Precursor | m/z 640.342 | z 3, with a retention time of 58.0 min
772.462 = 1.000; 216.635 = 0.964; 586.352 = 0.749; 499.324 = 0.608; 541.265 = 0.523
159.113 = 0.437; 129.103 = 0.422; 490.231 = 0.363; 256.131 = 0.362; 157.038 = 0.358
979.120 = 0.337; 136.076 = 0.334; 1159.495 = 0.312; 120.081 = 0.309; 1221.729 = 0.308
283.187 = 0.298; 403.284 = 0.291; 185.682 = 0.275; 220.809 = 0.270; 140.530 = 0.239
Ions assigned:
129.103 → y1-H2O
256.131 → int(SPA)
499.324 → y5
541.265 → b5
586.352 → y6
772.462 → y8
Interpretation: LPSQDPPPDTVSVSPALAK
Chance of being right: 0.60
Runners-up: none
Measured neutral mass: 1918.004 Da

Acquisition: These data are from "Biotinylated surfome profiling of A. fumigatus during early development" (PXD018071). The origin of the sample is Aspergillus fumigatus CEA10. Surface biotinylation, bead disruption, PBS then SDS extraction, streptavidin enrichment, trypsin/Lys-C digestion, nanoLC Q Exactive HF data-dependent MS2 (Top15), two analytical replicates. Conditions of this sample: strain: CEA10; extract: SDS buffer extract. Cleaved with trypsin. The measurements were made on Q Exactive HF.